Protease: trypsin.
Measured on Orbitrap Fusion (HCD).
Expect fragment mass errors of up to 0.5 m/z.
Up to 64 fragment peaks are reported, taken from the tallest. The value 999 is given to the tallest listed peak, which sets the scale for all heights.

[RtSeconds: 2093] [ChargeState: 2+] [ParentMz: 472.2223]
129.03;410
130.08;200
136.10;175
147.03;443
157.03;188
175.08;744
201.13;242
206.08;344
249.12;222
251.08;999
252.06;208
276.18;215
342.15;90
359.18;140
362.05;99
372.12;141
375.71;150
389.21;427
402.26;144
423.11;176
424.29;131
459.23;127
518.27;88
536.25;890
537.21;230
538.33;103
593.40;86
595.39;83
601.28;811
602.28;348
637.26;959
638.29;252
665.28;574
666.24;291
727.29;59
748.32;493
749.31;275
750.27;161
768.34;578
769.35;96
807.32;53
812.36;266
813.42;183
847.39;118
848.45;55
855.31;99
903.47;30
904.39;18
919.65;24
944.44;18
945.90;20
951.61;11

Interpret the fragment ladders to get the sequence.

The precursor m/z of 472.2223 at charge 2+ translates to a neutral mass of 942.430 Da.

y ions: C-terminus first, starting mass water plus a proton (19.018):
y1 175.08: +156.06 = R
y2 276.18: +101.10 = T
y3 423.11: +146.93 = tentatively F, or M(+15.99)
y4 536.25: +113.14 = L/I
y5 665.28: +129.03 = E
y6 812.36: +147.08 = F
From the last y ion to the intact peptide (MH+): 131.08 = M

These steps get as far as MFEL(146.93 Da)TR, leaving the gaps open. Each L may be isoleucine.

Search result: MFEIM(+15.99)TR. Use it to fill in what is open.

Gap 146.93 -> M(+15.99) (147.035)
The peptide's calculated mass is 942.430 Da.

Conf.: secure, 99%
Assigned peaks: a2 = 251.08; y4 = 536.25; y1 = 175.08; y5 = 665.28; y5 isotope = 666.24; y6 = 812.36; y4 isotope = 537.21; y2 = 276.18; y1-18 = 157.03; y3 = 423.11; y4-18 = 518.27